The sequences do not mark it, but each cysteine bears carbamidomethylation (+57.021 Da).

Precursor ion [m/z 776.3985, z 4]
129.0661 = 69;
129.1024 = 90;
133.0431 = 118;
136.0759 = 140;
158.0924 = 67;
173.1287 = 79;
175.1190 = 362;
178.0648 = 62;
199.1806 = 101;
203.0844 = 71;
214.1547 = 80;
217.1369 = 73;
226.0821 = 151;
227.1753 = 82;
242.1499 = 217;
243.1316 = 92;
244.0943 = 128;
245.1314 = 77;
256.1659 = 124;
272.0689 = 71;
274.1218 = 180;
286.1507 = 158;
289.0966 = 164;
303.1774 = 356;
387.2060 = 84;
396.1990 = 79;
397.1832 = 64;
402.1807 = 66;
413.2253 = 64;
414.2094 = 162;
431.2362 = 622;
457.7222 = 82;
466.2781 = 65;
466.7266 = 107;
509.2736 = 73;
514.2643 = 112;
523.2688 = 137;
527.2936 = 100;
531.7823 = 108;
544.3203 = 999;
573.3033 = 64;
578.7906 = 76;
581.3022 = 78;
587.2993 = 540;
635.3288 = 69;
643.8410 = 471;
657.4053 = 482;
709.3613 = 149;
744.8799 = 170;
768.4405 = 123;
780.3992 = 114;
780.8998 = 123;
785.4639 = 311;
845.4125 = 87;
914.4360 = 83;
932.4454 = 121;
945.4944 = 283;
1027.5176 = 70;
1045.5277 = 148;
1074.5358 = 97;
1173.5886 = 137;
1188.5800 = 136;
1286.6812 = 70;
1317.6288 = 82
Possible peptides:
  KLSHDTYSLQLMAALLENECQILQQR (99%)
Modified residues: only the fixed ones; Chemical formula: C133H220N38O43S2; Measured neutral mass: 3101.565 Da
Fragment assignments: imm. C(cam) = 133.04, imm. Y = 136.08, y_1-NH3 = 158.09, y_1 = 175.12, LL-CO internal = 199.18, MA internal = 203.08, LQ-CO internal = 214.15, LM-CO internal = 217.14, EN-H2O internal = 226.08, LL internal = 227.18, LQ internal = 242.15, LE internal = 243.13, EN internal = 244.09, LM internal = 245.13, AAL internal = 256.17, MAA internal = 274.12, y_2-NH3 = 286.15, CQ internal = 289.10, y_2 = 303.18, LMAA internal = 387.21, CQI internal = 402.18, y_3-H2O = 413.23, y_3-NH3 = 414.21, y_3 = 431.24, b_8-H2O^2 = 457.72, b_4 = 466.28, b_8^2 = 466.73, b_9-H2O^2 = 514.26, b_9^2 = 523.27, y_4-NH3 = 527.29, y_4 = 544.32, b_10-NH3^2 = 578.79, b_5 = 581.30, b_10^2 = 587.30, b_11-NH3^2 = 635.33, b_11^2 = 643.84, y_5 = 657.41, b_12^2 = 709.36, b_13^2 = 744.88, y_6-NH3 = 768.44, b_14^2 = 780.40, b_14^2 M+1 = 780.90, y_6 = 785.46, b_7 = 845.41, b_8-H2O = 914.44, b_8 = 932.45, y_7 = 945.49, b_9-H2O = 1027.52, b_9 = 1045.53, y_8 = 1074.54, b_10 = 1173.59, y_9 = 1188.58, b_11 = 1286.68, y_10 = 1317.63

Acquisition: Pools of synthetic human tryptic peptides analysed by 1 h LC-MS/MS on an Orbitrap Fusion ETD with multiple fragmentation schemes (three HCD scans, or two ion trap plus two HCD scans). Recorded for this sample: run type: standard. The peptide ions were fragmented by HCD. The sample consists of synthetic peptides.